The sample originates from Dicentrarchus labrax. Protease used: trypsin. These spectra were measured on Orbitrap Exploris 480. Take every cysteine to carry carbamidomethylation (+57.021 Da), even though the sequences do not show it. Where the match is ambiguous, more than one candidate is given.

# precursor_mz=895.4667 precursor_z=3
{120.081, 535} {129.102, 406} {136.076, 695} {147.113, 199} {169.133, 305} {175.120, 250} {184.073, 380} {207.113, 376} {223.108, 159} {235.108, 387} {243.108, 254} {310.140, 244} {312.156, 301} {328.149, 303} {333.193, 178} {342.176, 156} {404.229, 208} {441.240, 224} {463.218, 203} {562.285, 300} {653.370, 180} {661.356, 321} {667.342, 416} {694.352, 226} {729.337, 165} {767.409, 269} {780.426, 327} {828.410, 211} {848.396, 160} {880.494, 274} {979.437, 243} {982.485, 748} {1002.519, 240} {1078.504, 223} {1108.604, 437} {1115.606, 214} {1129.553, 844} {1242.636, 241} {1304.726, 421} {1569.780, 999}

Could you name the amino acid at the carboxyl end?
Arginine (R)

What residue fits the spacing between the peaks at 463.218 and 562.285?
Gap 99.067: valine (V), residue mass 99.068.

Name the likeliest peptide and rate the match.
AYIDVVVNQIPTEIFSDITEYVR, 0.99

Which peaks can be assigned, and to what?
120.081 F immonium, 136.076 Y immonium, 175.120 y(1)+, 207.113 a(2)+, 235.108 b(2)+, 243.108 internal NQ, 310.140 internal PTE-H2O, 328.149 internal PTE, 342.176 internal VNQ, 463.218 b(4)+, 562.285 b(5)+, 661.356 b(6)+, 667.342 y(5)+, 780.426 y(6)+, 982.485 y(8)+, 1002.519 b(9)+, 1115.606 b(10)+, 1129.553 y(9)+, 1242.636 y(10)+, 1569.780 y(13)+